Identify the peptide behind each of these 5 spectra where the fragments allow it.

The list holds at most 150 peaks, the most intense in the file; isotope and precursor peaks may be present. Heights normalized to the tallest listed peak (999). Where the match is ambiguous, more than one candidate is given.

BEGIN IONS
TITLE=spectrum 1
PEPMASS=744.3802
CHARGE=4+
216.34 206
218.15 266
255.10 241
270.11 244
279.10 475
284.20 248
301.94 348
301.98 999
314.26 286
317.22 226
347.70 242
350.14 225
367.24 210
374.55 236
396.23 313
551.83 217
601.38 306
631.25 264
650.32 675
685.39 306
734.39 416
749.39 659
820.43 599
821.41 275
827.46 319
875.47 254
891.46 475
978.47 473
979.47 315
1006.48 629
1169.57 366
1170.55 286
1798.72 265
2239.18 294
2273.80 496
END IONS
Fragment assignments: y2+ +AK at 218.15, y3+ +V at 317.22, y6+ +M[Oxidation]AD at 650.32, y7+ +V at 749.39, y8+ +A at 820.43, y9+ +A at 891.46, y10+ +D at 1006.48, y11+ +Y at 1169.57, b13++ at 734.39, y9-CH4SO+ at 827.46, int YDA at 350.14, int GPLQ at 396.23
Top candidate: LAQEKRPDLMIDGPLQYDAAVM[Oxidation]ADVAK
How sure: 0.90

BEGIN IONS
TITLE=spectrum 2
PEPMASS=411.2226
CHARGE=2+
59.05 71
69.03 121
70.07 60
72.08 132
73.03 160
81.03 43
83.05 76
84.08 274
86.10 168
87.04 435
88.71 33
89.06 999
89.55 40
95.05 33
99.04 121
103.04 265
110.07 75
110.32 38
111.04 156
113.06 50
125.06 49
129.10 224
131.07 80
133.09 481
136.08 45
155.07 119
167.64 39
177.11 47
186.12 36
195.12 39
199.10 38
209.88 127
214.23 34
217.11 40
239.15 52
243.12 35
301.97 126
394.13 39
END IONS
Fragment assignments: nothing assigned
Top candidate: unassigned

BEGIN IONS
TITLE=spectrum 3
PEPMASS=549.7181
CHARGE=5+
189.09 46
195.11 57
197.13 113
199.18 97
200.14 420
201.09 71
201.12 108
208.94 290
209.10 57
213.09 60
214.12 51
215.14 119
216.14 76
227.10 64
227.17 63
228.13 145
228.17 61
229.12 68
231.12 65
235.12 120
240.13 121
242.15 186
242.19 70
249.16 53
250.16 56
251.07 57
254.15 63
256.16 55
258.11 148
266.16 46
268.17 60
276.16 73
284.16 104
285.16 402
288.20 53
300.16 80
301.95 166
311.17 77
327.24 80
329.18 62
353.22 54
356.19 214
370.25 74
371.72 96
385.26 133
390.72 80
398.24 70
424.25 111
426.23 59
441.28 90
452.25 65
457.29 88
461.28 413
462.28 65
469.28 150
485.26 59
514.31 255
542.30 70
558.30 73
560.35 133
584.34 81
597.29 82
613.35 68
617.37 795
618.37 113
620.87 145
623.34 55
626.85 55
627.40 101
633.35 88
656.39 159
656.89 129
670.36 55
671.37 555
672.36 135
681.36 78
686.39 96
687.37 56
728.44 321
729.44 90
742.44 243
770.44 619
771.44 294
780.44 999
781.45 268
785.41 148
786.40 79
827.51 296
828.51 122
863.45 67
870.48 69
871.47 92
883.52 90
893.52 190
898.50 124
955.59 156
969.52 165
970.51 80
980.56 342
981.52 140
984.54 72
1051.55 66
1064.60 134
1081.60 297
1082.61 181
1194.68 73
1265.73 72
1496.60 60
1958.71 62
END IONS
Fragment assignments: y2+ +TR at 276.16, y4+ +GK at 461.28, y5+ +V at 560.35, y6+ +G at 617.37, y7+ +Y at 780.44, y7++ at 390.72, y8+ +I at 893.52, y9+ +S at 980.56, y10+ +T at 1081.60, y11+ +L at 1194.68, y12+ +A at 1265.73, y12++ at 633.35, b3+ +IAG at 242.15, b5+ +IN at 469.28, b20++ at 1064.60, b5-NH3+ at 452.25, a5+ at 441.28, int GVG at 214.12, int GIN at 285.16, int AGIN at 356.19, int GINI at 398.24, y6+ 13C at 618.37, y10+ 13C at 1082.61
Top candidate: IAGINIPDHKHAVIALTSIYGVGKTR
How sure: 0.90

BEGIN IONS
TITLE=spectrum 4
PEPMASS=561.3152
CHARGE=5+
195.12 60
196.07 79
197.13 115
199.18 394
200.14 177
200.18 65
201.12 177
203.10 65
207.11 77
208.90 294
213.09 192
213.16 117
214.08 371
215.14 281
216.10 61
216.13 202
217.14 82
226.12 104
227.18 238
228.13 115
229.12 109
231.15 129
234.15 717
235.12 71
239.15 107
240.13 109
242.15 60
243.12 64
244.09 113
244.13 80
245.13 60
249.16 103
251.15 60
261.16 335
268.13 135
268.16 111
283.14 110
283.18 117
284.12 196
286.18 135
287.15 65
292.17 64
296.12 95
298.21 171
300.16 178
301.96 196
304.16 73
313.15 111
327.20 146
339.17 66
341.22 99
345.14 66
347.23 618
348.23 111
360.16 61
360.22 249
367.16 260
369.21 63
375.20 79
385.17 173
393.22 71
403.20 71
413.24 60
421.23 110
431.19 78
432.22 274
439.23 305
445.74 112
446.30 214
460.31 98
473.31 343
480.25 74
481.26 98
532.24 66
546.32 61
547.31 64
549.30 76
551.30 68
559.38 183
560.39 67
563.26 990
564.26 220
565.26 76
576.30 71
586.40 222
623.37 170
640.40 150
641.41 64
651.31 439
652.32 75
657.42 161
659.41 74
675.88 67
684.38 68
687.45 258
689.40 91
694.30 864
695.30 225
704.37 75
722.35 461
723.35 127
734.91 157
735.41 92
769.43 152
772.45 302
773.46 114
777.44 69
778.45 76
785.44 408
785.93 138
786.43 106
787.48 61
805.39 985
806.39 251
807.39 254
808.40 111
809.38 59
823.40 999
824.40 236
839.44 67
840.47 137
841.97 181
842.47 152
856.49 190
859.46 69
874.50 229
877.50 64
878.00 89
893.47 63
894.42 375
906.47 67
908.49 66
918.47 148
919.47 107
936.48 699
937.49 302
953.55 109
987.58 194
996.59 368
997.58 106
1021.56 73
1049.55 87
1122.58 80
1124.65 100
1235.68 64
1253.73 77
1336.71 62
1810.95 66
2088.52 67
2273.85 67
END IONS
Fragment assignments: y2+ +SK at 234.15, y3+ +L at 347.23, y4+ +V at 446.30, y5+ +L at 559.38, y6+ +Q at 687.45, y9+ +TAH at 996.59, y11+ +EK at 1253.73, y12++ +N at 684.38, y13++ +T at 734.91, y14++ +T at 785.44, y15++ +L at 841.97, y16++ +A at 877.50, b2+ +KY at 292.17, b3+ +F at 439.23, b5+ +PD at 651.31, b6+ +A at 722.35, b7+ +T at 823.40, b8+ +I at 936.48, b9+ +L at 1049.55, b20++ at 1122.58, y2-H2O+ at 216.13, y4-NH3++ at 215.14, y12-NH3++ at 675.88, b3-H2O+ at 421.23, b7-H2O+ at 805.39, b7-H2O++ at 403.20, b8-H2O+ at 918.47, a8+ at 908.49, int ATI-H2O at 268.16, int PDA at 284.12, int ATI at 286.18, int ILA at 298.21, int QLV at 341.22, int TNE at 345.14, int FPD at 360.16, int PDAT at 385.17, int FPDA at 431.19, y3+ 13C at 348.23, y5+ 13C at 560.39, b5+ 13C at 652.32, b6+ 13C at 723.35, y13++ 13C at 735.41, b7-H2O+ 13C at 806.39, b7-H2O+ 13C2 at 807.39, b7+ 13C at 824.40, y15++ 13C at 842.47, y16++ 13C at 878.00, b8-H2O+ 13C at 919.47, b8+ 13C at 937.49
Top candidate: KYFPDATILALTTNEKTAHQLVLSK
How sure: 0.99

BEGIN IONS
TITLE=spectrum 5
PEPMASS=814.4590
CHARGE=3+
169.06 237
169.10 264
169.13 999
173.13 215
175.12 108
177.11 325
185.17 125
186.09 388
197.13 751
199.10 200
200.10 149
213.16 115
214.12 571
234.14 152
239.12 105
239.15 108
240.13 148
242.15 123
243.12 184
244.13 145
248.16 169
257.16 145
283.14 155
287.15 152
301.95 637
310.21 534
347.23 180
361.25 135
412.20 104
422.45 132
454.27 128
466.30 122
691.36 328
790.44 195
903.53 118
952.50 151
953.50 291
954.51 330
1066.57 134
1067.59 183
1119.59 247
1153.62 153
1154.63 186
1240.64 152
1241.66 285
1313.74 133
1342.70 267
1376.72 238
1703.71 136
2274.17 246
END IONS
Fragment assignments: y2+ +TK at 248.16, y3+ +L at 361.25, y6+ +SNE at 691.36, y7+ +V at 790.44, y8+ +L at 903.53, y10+ +SE at 1119.59, y12+ +EK at 1376.72, b2+ +GQ at 186.09, b3+ +P at 283.14, b2-NH3+ at 169.06
Top candidate: GQPVLVGTISIEKSELVSNELTK
How sure: 0.90

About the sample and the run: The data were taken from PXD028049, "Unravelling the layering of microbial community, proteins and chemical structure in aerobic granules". The study asks which microbes and proteins occupy successive layers of aerobic granular sludge granules. Granules were gradually disintegrated with a cation exchange resin under defined shear, and the biomass released at successive steps was collected for sequencing and metaproteomics. The sample: organism: microbial community (aerobic granular sludge); extract: cation exchange resin layer extraction, protein. Enzyme: trypsin. Instrument: Q Exactive HF.